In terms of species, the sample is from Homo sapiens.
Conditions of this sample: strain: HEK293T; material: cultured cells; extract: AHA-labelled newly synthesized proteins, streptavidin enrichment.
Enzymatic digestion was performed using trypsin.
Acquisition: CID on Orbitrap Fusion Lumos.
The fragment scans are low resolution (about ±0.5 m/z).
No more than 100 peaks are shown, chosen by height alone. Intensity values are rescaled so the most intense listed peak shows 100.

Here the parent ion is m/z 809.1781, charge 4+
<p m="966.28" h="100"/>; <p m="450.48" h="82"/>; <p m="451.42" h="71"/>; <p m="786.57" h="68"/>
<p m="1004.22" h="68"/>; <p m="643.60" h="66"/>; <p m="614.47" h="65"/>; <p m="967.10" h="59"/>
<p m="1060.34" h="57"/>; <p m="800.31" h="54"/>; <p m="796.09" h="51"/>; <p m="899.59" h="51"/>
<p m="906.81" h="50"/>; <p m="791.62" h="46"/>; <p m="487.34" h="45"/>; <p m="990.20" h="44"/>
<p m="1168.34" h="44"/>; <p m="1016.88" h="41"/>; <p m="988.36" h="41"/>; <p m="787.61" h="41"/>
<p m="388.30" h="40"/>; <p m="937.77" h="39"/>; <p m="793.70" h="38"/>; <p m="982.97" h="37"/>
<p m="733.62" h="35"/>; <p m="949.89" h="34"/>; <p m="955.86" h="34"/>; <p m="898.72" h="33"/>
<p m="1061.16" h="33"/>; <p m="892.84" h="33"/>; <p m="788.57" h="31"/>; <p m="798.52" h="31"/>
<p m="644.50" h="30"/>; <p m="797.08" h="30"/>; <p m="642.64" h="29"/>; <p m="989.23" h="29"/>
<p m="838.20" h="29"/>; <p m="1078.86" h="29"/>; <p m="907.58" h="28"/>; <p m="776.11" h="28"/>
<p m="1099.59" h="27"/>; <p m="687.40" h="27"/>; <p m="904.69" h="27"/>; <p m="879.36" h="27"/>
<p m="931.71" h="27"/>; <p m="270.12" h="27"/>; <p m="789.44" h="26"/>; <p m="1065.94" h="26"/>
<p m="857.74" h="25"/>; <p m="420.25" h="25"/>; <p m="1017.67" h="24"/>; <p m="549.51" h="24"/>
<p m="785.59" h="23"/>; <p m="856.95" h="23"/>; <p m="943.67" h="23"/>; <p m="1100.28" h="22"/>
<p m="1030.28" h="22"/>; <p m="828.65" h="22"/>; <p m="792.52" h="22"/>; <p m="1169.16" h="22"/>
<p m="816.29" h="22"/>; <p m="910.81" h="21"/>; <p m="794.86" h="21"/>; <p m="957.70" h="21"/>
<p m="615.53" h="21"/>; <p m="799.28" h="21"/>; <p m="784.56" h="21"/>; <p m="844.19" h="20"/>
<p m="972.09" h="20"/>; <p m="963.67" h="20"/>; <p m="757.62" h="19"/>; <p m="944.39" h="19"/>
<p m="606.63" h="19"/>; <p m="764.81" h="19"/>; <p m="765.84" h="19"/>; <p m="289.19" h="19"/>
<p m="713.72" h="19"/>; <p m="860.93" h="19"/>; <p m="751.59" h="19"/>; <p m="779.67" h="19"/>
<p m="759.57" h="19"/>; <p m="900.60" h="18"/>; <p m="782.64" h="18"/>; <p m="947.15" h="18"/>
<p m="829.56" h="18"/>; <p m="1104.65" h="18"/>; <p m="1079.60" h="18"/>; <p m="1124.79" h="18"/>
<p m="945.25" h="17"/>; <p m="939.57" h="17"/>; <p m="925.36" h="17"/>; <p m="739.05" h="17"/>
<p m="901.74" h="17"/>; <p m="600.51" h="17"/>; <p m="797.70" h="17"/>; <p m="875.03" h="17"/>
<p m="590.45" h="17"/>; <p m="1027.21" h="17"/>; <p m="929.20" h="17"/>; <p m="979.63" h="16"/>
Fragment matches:
  289.19 y2 +NR
  388.30 y3 +V
  487.34 y4 +V
  600.51 y5 +L
  1104.65 y10
  860.93 y16++
  966.28 y18++ +PI
  1016.88 y19++ +T
  1060.34 y20++ +S
  1124.79 y21++ +E
  1168.34 y22++ +S
  590.45 b3 +[TMTpro]-IDG
  786.57 b5 +PV
  899.59 b6 +I
  857.74 b14++
  1030.28 b17++ +TIM
  1065.94 b18++ +A
  687.40 y6 or b4
  787.61 b5 iso1
  900.60 b6 iso1
Matches:
  [TMTpro]-IDGPVISESTPIAETIMASSNESLVVNR 0.99
PTMs: a TMTpro tag on the N-terminus | Formula: C132[13C]7H234N34[15N]2O49S | Calculated monoisotopic mass: 3232.6822 Da | Matched intensity: 24% | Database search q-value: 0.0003 | Protein match: Lamina-associated polypeptide 2, isoforms beta/gamma (TMPO, P42167) | Residues: 270-297 | Protein's organism: Homo sapiens